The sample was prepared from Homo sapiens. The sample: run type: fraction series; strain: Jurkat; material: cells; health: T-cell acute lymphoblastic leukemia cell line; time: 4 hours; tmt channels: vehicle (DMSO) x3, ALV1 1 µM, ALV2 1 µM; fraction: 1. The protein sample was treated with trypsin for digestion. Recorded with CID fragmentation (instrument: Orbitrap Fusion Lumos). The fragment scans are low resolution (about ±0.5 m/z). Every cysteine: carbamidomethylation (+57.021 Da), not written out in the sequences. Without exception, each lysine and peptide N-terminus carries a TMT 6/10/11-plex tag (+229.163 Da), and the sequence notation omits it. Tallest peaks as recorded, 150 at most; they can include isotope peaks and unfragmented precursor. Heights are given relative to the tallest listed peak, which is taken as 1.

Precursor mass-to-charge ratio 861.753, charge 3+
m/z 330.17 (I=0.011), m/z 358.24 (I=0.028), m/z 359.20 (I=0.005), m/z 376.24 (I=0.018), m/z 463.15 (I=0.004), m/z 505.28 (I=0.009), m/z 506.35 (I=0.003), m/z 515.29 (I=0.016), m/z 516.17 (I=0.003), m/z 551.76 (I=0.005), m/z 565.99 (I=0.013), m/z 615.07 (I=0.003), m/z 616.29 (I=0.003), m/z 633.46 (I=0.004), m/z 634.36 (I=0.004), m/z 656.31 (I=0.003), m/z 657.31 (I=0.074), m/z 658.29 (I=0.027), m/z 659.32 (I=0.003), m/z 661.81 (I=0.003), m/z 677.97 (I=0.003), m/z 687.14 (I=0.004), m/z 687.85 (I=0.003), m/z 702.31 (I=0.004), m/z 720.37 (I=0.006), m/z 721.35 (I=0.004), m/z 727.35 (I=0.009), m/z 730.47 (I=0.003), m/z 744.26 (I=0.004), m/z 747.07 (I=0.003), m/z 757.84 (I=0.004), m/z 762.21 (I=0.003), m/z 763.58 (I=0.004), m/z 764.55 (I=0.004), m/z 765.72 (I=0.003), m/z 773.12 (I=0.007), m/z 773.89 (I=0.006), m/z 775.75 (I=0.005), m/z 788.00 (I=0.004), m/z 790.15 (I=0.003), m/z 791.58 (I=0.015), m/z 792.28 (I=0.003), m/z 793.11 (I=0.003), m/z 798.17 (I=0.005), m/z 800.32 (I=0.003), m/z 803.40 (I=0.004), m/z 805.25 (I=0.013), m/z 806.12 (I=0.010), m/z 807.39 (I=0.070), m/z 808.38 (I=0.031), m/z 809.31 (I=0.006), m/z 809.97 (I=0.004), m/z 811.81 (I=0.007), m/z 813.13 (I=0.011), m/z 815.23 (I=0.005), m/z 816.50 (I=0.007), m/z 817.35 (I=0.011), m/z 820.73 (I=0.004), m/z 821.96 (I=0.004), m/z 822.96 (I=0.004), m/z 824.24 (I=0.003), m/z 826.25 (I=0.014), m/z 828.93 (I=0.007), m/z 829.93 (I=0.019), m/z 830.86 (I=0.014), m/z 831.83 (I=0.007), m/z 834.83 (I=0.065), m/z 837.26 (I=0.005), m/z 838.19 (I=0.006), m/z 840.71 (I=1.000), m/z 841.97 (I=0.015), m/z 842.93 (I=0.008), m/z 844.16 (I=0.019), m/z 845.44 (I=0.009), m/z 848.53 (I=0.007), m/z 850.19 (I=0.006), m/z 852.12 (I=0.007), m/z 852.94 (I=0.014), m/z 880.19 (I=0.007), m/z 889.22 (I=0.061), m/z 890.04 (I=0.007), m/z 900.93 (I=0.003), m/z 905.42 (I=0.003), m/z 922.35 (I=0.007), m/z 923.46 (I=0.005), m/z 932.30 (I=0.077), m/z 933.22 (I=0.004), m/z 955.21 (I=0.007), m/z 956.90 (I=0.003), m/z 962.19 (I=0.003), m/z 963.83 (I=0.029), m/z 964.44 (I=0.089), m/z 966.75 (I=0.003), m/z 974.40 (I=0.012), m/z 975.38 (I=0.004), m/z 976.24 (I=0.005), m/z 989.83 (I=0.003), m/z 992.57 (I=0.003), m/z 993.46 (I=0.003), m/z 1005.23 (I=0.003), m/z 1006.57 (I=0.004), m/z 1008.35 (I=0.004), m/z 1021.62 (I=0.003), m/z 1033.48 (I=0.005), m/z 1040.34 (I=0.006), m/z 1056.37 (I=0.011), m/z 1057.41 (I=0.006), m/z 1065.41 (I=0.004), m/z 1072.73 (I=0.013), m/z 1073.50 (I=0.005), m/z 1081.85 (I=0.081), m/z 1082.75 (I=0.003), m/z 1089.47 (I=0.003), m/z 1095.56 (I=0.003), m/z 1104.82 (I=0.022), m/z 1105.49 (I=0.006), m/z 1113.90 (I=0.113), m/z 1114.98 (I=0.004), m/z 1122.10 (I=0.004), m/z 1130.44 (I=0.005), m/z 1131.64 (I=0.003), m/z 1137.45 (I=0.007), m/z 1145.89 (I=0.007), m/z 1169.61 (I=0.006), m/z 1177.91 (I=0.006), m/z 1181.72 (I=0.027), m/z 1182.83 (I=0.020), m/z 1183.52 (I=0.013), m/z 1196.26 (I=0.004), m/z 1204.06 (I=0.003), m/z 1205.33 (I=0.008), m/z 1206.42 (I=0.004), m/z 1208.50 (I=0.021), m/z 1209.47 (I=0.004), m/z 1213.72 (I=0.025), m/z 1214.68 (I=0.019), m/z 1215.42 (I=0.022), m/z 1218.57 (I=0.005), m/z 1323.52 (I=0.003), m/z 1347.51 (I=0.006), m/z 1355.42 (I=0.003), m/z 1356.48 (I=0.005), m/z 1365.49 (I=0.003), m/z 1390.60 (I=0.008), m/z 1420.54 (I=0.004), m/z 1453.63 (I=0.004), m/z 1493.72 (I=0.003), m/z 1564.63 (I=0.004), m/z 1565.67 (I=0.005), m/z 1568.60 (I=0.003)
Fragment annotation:
807.39: y_5
964.44: y_15++
1113.90: y_18++
657.31: b_4
889.22: b_14++
932.30: b_15++
658.29: b_4 isotope
808.38: y_5 isotope
Leading candidate: QPSDGMERPSSLM[+15.9949]DSSQEK, 95%
Modifications: oxidation on M13
Chemical formula: C99[13C]8H177N27[15N]2O40S2
Calculated monoisotopic mass: 2582.2358 Da
Intensity explained: 20%
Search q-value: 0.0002
Measured neutral mass: 2582.237 Da
Residues whose order the peaks leave open: P2-D4, G5-D14, S16-K19